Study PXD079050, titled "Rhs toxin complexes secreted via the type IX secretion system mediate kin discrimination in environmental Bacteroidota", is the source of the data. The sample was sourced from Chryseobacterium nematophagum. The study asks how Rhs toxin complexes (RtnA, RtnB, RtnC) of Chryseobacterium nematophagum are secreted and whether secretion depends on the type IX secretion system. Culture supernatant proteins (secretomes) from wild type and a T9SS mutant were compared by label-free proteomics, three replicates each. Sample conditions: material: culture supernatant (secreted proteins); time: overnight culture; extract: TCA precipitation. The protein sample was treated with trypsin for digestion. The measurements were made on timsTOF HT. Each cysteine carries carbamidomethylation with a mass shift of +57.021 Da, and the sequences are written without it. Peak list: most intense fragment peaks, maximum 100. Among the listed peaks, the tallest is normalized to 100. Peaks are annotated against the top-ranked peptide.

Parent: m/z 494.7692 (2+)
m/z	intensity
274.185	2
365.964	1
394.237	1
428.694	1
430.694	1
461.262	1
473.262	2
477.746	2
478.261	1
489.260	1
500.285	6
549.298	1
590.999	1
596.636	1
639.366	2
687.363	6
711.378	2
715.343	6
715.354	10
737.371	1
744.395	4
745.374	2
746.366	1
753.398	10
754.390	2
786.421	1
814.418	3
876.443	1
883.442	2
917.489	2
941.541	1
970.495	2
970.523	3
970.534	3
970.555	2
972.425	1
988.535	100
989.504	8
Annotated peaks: y2 (274.185), y4 (500.285), y7 (917.489), b4 (489.260), b6 (715.354), b7 (814.418), y5-NH3 (639.366), y6-NH3 (753.398), a4 (461.262), a7 (786.421), precursor (988.535)
Peptide call: AFNRPEVR (very likely)
Backbone bonds with an ion: 4 of 7 | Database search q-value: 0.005 | Protein match: 1,4-dihydroxy-2-naphthoyl-CoA synthase (menB, A0A3M7L7V9) | Residues: 25-32 | Measured neutral mass: 987.524 Da | Termini: one end was not made by the enzyme | Residues the ladder does not order: F2-R4, P5-E6